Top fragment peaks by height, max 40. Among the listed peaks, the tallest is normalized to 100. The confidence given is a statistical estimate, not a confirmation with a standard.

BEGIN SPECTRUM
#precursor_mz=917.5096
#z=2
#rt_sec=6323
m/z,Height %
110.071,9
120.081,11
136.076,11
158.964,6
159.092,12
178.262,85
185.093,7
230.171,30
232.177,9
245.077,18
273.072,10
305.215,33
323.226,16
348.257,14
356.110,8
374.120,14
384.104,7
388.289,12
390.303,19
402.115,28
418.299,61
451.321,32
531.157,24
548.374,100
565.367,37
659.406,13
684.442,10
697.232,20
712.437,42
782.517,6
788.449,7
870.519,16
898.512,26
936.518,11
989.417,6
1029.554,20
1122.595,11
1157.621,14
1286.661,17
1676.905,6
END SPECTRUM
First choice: (tmtpro)-LFFWMQEPK(tmtpro)
Estimated probability: 0.90
Mods: a TMTpro tag on the N-terminus and a TMTpro tag on K9
Order taken from the database: none
Peak labels: 120.08 (imm(F)); 159.09 (imm(W)); 305.22 (cleaved tag); 390.30 (a1); 418.30 (b1); 451.32 (y1); 548.37 (y2); 565.37 (b2); 659.41 (y3-H2O); 684.44 (a3); 712.44 (b3); 788.45 (y4-NH3); 870.52 (a4); 898.51 (b4); 936.52 (y5); 1029.55 (b5); 1122.60 (y6); 1157.62 (b6); 1286.66 (b7)

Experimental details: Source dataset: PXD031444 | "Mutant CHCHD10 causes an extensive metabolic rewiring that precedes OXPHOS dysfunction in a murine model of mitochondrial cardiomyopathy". Sample from Mus musculus. Recorded for this sample: material: heart. Digestion: trypsin. The instrument was Orbitrap Fusion Lumos, and the fragmentation method was HCD.